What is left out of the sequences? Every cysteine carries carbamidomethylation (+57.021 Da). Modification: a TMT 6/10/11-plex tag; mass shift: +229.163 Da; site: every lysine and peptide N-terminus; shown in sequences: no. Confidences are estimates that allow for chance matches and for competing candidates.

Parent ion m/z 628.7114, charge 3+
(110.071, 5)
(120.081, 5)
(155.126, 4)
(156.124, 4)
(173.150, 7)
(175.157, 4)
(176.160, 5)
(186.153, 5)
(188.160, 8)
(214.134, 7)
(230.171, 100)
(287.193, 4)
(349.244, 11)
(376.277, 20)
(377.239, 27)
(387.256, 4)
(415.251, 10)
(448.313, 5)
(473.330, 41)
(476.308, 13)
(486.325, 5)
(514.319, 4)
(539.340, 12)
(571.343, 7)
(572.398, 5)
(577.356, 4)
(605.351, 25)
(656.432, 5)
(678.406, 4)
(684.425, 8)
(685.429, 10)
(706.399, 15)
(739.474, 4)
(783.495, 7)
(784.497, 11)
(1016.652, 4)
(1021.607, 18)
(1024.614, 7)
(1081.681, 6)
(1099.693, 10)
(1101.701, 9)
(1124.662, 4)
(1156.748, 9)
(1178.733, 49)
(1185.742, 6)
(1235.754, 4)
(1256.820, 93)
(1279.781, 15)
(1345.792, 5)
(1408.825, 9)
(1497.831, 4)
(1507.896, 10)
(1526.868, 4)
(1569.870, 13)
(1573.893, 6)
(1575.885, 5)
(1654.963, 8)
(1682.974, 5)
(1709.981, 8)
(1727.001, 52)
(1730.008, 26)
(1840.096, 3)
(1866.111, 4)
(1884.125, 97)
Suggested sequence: FVETPGQKYK - secure
Chemical formula: C80[13C]12H145N16[15N]3O22
Precursor mass error: -0.1 ppm
Matched intensity: 48%
Bonds covered: 7 of 9
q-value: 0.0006
Protein: Lupus La protein (SSB, P05455)
Residues: 167-176
Precursor neutral mass: 1883.112 Da
Stretches of unproven order: G6-K8
Fragment ions: {"230.171": "whole tag", "1884.125": "precursor", "1178.733": "y6", "377.239": "b1", "605.351": "b3", "376.277": "y1", "1279.781": "y7", "706.399": "b4", "476.308": "b2", "539.340": "y2", "349.244": "a1", "1507.896": "y9", "1408.825": "y8", "1081.681": "y5", "120.081": "imm. F", "448.313": "a2", "1345.792": "b8", "678.406": "a4", "577.356": "a3"}

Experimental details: Sample: Homo sapiens. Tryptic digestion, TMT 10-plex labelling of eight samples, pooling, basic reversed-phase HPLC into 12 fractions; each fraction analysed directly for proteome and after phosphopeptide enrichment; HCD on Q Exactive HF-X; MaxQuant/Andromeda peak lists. Conditions of this sample: strain: iPSC line with NKX2-1 GFP and SFTPC tdTomato reporters; material: iPSC-derived alveolar epithelial type 2 cells; genotype: doxycycline-inducible KRAS G12D in AAVS1; extract: whole proteome; tmt mix: doxycycline vs vehicle. Protease used: trypsin. Instrument of acquisition: Q Exactive HF-X. Fragments with a clear isotope pattern were recalculated as singly charged ions.